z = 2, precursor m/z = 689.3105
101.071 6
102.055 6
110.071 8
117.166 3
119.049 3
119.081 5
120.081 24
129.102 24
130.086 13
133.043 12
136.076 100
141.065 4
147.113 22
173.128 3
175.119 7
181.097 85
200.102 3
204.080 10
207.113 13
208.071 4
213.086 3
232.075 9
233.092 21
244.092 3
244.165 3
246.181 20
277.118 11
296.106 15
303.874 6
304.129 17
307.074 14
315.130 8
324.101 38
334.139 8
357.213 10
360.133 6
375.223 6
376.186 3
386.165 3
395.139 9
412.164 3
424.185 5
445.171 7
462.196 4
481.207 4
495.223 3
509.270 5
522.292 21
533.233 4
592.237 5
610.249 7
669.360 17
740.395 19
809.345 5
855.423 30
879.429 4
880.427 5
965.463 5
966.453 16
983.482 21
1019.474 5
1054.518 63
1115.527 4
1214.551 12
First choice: YC[+57.0215]AQDAFFQ[+0.9840]VK (0.99)
Modified residues: carbamidomethylation on C2 and deamidation on Q9
Elemental formula: C63H88N14O19S
Share of listed intensity explained: 69%
Bond coverage: 10 of 10
Residues whose order the peaks leave open: none
Interpreted peaks: imm. Q (101.071) | imm. F (120.081) | y1-H2O+ (129.102) | y1-NH3+ (130.086) | imm. C(cam) (133.043) | imm. Y (136.076) | y1+ (147.113) | int(AQ) (200.102) | int(C[+57.0215]A-CO) (204.080) | int(C[+57.0215]A) (232.075) | int(QD) (244.092) | y2+ (246.181) | int(FQ[+0.9840]) (277.118) | a2+ (296.106) | int(AQD) (315.130) | b2+ (324.101) | int(DAF) (334.139) | y3-H2O+ (357.213) | int(C[+57.0215]AQ) (360.133) | y3+ (375.223) | int(FQ[+0.9840]V) (376.186) | int(AQDA) (386.165) | b3+ (395.139) | int(FFQ[+0.9840]) (424.185) | int(QDAF) (462.196) | int(DAFF) (481.207) | int(AFFQ[+0.9840]) (495.223) | y4+ (522.292) | y5+ (669.360) | y6+ (740.395) | y7+ (855.423) | y8-H2O+ (965.463) | y8-NH3+ (966.453) | y8+ (983.482) | y9+ (1054.518) | y10+ (1214.551)

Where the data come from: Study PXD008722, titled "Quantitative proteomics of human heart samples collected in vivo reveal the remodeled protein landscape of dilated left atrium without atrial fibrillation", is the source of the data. Sample species: Homo sapiens. The sample: material: right atrium biopsy; clinical group: mitral valve regurgitation; fraction: 8. Digestion was done with trypsin. Instrument: Q Exactive; fragmentation: HCD.